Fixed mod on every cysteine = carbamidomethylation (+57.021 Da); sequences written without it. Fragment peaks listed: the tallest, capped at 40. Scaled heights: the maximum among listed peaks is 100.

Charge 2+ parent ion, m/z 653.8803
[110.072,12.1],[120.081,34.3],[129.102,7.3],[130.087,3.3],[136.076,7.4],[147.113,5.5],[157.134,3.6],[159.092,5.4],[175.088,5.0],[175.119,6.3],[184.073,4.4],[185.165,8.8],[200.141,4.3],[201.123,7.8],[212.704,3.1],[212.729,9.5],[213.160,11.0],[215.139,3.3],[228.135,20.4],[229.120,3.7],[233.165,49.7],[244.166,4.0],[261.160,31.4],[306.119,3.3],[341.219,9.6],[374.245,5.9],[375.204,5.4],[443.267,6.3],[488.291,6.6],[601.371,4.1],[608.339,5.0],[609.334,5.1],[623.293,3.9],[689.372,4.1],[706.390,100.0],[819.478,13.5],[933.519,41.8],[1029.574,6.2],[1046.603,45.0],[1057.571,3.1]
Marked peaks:
- 175.119: y1
- 609.334: y5
- 706.390: y6
- 819.478: y7
- 933.519: y8
- 1046.603: y9
- 261.160: b2
- 374.245: b3
- 488.291: b4
- 601.371: b5
- 1029.574: y9-NH3
- 233.165: a2
- 200.141: internal-LN-CO
- 201.123: internal-TV
- 228.135: internal-LN
- 341.219: internal-ILN
- 120.081: F immonium
First choice: FILNLPSFTVR, 0.99
Modified residues: none; Intensity explained: 75%; Bonds covered: 6 of 10; Species: Danio rerio

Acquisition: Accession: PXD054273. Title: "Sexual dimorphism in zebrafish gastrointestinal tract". Biological source: Danio rerio. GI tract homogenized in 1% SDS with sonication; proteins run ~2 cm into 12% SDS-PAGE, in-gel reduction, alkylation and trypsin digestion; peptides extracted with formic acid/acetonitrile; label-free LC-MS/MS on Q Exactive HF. Recorded for this sample: material: gastrointestinal tract. Peptides were produced with trypsin as the protease. Data were collected with HCD fragmentation on Q Exactive HF.